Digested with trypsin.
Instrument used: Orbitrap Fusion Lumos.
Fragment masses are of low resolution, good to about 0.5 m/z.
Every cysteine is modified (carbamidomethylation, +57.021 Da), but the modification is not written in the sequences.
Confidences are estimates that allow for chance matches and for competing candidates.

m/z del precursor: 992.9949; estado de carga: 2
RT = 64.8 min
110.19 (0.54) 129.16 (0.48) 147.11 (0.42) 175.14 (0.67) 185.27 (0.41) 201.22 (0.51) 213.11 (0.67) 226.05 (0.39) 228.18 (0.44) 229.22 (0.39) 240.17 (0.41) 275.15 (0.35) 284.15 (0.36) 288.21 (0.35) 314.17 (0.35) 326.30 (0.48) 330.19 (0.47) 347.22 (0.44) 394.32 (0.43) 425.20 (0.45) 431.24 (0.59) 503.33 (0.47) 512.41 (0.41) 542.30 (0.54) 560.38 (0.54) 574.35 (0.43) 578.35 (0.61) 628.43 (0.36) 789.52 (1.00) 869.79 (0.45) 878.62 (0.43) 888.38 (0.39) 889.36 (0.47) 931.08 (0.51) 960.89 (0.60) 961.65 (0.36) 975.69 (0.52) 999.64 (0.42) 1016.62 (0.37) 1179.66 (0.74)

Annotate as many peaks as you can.
y(1) +K 147.11, y(3) +SL 347.22, y(5) +GV 503.33, y(6) +A 574.35, y(9) +GTG 789.52, y(10) +V 888.38, y(11) +Q 1016.62, y(12) +Y 1179.66, b(3) +EVP 326.30, y(1)-H2O 129.16, a(2) 201.22

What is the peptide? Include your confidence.
EVPSYTEYQVGTGAGVSLK (firm)

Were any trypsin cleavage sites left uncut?
Zero missed sites.

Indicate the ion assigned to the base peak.
The peak at m/z 789.52 is assigned to y(9), which represents the last 9 residues (GTGAGVSLK), charge 1+.